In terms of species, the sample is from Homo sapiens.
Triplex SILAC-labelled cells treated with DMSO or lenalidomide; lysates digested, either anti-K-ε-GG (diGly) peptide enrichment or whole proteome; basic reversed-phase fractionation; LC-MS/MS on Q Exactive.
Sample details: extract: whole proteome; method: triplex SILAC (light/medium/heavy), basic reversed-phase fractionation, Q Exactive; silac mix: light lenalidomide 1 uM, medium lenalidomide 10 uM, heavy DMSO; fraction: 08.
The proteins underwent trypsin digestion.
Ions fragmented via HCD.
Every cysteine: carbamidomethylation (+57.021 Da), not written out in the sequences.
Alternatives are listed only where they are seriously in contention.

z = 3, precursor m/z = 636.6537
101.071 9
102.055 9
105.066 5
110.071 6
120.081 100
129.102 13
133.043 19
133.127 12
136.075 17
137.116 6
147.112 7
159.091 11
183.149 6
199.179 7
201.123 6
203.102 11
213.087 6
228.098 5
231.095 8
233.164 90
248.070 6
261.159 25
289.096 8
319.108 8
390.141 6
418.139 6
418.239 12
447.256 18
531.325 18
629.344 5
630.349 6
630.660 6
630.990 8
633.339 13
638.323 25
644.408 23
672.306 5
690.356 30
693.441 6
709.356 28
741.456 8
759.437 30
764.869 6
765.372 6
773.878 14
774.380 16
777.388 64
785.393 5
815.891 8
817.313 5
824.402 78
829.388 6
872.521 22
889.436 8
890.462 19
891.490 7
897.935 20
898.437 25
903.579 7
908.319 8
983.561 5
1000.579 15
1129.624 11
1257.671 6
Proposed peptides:
1) LFTECQEQLDILRDK: high, 99%
Modified residues: only the fixed ones
Formula: C82H134N22O28S
Monoisotopic mass: 1906.9459 Da
Matched intensity: 64%
Cleavages seen: 13 of 14
Taxon: Homo sapiens
Peak labels:
147.112	y1
418.239	y3
531.325	y4
644.408	y5
759.437	y6
872.521	y7
1000.579	y8
1129.624	y9
1257.671	y10
629.344	y10(2+)
709.356	y11(2+)
773.878	y12(2+)
824.402	y13(2+)
897.935	y14(2+)
261.159	b2
129.102	y1-H2O
764.869	y12-H2O(2+)
765.372	y12-NH3(2+)
815.891	y13-NH3(2+)
233.164	a2
203.102	internal TE-CO
213.087	internal TE-H2O
231.095	internal TE
289.096	internal CQ
418.139	internal ECQ
101.071	imm. Q
102.055	imm. E
120.081	imm. F
133.043	imm. C(cam)
774.380	y12(2+) 13C
898.437	y14(2+) 13C